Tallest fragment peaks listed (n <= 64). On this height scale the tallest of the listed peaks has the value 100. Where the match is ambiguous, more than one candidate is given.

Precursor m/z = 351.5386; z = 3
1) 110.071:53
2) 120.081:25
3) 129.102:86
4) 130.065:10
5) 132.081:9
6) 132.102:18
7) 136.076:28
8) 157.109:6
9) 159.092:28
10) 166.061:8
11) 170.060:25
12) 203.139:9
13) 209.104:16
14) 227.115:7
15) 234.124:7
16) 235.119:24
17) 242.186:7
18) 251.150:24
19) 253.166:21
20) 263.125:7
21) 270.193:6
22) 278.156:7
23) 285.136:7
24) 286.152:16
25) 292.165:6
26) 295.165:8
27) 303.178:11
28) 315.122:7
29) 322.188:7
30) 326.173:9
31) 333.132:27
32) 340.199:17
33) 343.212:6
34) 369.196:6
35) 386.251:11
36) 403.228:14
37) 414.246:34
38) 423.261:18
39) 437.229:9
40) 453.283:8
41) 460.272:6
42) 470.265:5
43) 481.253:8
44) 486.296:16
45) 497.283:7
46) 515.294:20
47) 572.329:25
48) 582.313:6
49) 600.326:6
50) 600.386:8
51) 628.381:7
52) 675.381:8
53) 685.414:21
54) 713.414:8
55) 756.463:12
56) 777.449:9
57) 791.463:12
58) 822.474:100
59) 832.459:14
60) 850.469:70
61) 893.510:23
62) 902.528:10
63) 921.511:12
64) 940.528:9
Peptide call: REKWIHAL
Certainty: near certain, 99%
Matched intensity: 46% | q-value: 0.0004 | Protein: Oxysterol-binding protein-related protein 9 (OSBPL9, Q96SU4) | Position in protein: 87-94 | Neutral mass: 1051.594 Da
Fragment assignments: {"immonium H": 110.071, "y1": 132.102, "immonium W": 159.092, "y2": 203.139, "b2": 286.152, "y3-18": 322.188, "y3": 340.199, "a3": 386.251, "b3": 414.246, "int. WIH": 437.229, "y4": 453.283, "a4": 572.329, "b4-18": 582.313, "b4": 600.326, "a5": 685.414, "b5": 713.414, "a6": 822.474, "b6-18": 832.459, "b6": 850.469, "a7": 893.510, "b7": 921.511}

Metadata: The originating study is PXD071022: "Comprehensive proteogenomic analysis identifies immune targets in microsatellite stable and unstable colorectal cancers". The sample was obtained from Homo sapiens. Conditions of this sample: material: primary tumor tissue (large intestine); clinical group: colorectal adenocarcinoma; extract: HLA class I peptides (W6/32 immunoprecipitation). Prep note: protease digestion skipped. Spectra from Orbitrap Ascend.